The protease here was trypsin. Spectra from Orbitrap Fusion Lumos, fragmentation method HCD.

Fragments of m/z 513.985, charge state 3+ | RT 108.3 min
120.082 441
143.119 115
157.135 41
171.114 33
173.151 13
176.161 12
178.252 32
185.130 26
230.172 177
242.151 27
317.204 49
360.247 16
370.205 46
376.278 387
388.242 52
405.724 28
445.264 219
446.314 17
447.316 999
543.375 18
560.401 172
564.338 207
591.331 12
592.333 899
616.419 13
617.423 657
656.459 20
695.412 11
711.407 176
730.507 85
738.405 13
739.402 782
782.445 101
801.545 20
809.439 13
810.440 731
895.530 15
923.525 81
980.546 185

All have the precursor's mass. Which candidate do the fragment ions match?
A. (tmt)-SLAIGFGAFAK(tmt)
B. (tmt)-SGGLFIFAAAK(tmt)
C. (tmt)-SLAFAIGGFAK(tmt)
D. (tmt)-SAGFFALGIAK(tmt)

D, which is (tmt)-SAGFFALGIAK(tmt).

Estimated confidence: very high
Peak labels: y2 (447.316) | b4 (592.333) | b5 (739.402) | b6 (810.440) | y4 (617.423) | imm(F) (120.082) | y1 (376.278) | b3 (445.264) | a4 (564.338) | b8 (980.546) | cleaved tag (230.172) | a5 (711.407) | y3 (560.401) | internal LG-CO (143.119) | a6 (782.445) | y5 (730.507) | b7 (923.525) | b2 (388.242) | b1 (317.204) | internal AL-CO (157.135) | internal LG (171.114) | internal ALG (242.151) | internal AL (185.130) | y6 (801.545) | y3-NH3 (543.375) | a2 (360.247) | a7 (895.530)